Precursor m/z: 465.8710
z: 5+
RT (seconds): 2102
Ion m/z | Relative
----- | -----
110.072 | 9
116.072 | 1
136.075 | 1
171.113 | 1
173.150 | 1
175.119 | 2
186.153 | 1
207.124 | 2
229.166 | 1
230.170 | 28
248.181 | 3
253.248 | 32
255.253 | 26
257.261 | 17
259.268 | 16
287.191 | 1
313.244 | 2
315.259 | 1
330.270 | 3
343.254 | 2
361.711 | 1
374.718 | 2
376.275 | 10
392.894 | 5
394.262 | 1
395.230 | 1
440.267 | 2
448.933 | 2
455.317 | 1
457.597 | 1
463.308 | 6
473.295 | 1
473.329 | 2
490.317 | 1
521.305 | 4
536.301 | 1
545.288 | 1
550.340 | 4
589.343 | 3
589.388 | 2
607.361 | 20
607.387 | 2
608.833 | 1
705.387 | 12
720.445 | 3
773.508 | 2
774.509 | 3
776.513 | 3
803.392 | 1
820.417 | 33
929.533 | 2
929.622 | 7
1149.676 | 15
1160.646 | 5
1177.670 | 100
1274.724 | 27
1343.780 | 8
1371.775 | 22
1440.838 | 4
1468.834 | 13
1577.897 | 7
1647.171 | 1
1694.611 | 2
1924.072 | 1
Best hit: (+229.16)-FRGDDK(+229.16)PPPHLGSSK(+229.16), probability 0.99
Modified residues: a TMT 6/10/11-plex tag on the N-terminus, a TMT 6/10/11-plex tag on K6 and a TMT 6/10/11-plex tag on K15
Bonds covered: 11 of 14
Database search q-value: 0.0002
Precursor neutral mass: 2324.319 Da
Residues whose order the peaks leave open: F1-D4
Labelled peaks: Imm-H at 110.072, int(LG) at 171.113, tag ion at 230.170, y(1)+ at 376.275, int(K(+229.16)P) at 455.317, y(2)+ at 463.308, int(DK(+229.16)) at 473.295, y(3)+ at 550.340, b(6)++ at 589.343, y(4)+ at 607.361, b(4)+ at 705.387, y(5)+ at 720.445, b(5)-NH3+ at 803.392, b(5)+ at 820.417, a(6)+ at 1149.676, b(6)-NH3+ at 1160.646, b(6)+ at 1177.670, b(7)+ at 1274.724, a(8)+ at 1343.780, b(8)+ at 1371.775, a(9)+ at 1440.838, b(9)+ at 1468.834

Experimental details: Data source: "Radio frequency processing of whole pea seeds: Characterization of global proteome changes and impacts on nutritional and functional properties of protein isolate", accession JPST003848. Derived from Lathyrus oleraceus subsp. oleraceus. Conditions of this sample: material: seed protein isolate. Digestion: trypsin. The mass spectrometer was Q Exactive.